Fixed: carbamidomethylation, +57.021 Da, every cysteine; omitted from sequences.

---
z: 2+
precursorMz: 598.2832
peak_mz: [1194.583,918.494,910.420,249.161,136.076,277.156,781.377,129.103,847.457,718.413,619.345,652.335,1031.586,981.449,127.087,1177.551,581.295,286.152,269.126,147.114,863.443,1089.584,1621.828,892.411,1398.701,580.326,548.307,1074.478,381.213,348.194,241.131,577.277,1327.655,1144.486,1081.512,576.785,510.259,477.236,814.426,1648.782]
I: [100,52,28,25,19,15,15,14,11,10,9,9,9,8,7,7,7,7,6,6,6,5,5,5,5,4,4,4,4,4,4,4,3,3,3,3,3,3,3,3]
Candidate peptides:
- NK[Carbamyl]EEAAEYAK, probability 85%
Calculated mass: 1194.5517 Da
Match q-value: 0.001
Source protein: Small ribosomal subunit protein eS6 (RPS6, P62753)
Organism: Homo sapiens
Observed mass: 1194.552 Da
Identified fragments: 147.11 = y1+ +K; 381.21 = y3+ +YA; 510.26 = y4+ +E; 581.30 = y5+ +A; 652.34 = y6+ +A; 781.38 = y7+ +E; 910.42 = y8+ +E; 1081.51 = y9+ +K[Carbamyl]; 286.15 = b2+ +NK[Carbamyl]; 129.10 = y1-H2O+; 892.41 = y8-H2O+; 269.13 = b2-NH3+; 136.08 = immonium Y

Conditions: The sample comes from Homo sapiens. Digest: trypsin. Analysis was carried out on Orbitrap Exploris 480. Charge deconvolution was applied to those fragments whose charge was readable.